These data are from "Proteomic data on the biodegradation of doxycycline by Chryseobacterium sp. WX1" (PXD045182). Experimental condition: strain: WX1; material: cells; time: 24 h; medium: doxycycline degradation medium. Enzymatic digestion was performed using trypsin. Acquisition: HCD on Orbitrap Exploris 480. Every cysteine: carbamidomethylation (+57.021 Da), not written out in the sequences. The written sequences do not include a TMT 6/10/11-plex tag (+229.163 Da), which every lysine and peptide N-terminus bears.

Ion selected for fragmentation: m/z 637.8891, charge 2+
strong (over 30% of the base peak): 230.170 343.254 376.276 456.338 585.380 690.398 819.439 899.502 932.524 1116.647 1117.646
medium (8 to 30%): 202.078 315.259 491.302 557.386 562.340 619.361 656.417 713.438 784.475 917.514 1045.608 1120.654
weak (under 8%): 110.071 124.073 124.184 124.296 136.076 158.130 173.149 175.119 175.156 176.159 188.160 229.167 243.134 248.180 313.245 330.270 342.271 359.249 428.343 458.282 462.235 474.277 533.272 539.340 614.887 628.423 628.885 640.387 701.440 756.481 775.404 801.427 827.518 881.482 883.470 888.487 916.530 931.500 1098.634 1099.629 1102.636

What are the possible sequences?
1. LLEAGADK	0.99

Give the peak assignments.
230.170 [intact tag], 243.134 [int(LE)], 315.259 [a1+], 343.254 [b1+], 359.249 [y1-NH3+], 376.276 [y1+], 428.343 [a2+], 456.338 [b2+], 474.277 [y2-NH3+], 491.302 [y2+], 557.386 [a3+], 562.340 [y3+], 585.380 [b3+], 619.361 [y4+], 628.423 [a4+], 628.885 [precursor-H2O++], 656.417 [b4+], 690.398 [y5+], 713.438 [b5+], 756.481 [a6+], 784.475 [b6+], 801.427 [y6-H2O+], 819.439 [y6+], 899.502 [b7+], 932.524 [y7+]

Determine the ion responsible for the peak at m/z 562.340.
Assignment for m/z 562.340: y3+, i.e. the last 3 residues (ADK), charge 1+.

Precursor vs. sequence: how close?
Expected m/z 637.8896; deviation -0.9 ppm.

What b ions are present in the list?
b1, b2, b3, b4, b5, b6 and b7.